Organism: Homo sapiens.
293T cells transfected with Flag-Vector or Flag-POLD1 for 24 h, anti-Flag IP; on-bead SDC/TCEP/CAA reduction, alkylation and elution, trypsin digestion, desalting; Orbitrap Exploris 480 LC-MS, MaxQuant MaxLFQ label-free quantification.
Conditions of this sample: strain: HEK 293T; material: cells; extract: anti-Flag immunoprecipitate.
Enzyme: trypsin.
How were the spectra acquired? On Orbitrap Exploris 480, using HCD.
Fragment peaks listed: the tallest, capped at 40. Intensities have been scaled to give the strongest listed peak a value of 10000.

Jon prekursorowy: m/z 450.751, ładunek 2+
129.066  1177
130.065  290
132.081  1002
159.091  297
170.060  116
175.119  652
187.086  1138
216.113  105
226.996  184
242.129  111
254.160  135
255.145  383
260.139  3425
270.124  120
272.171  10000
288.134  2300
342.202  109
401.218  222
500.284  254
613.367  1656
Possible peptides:
- QKDKEPR: 90%
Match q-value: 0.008
From protein: Ankyrin repeat domain-containing protein 11 (ANKRD11, Q6UB99)
Residues: 1176-1182
Taxon: Homo sapiens
Neutral mass: 899.487 Da
Order not shown by the fragments: Q1-K4
Matched peaks: 175.119 (y1); 272.171 (y2); 401.218 (y3); 500.284 (b4); 254.160 (y2-H2O); 255.145 (y2-NH3); 242.129 (b4-NH3^2)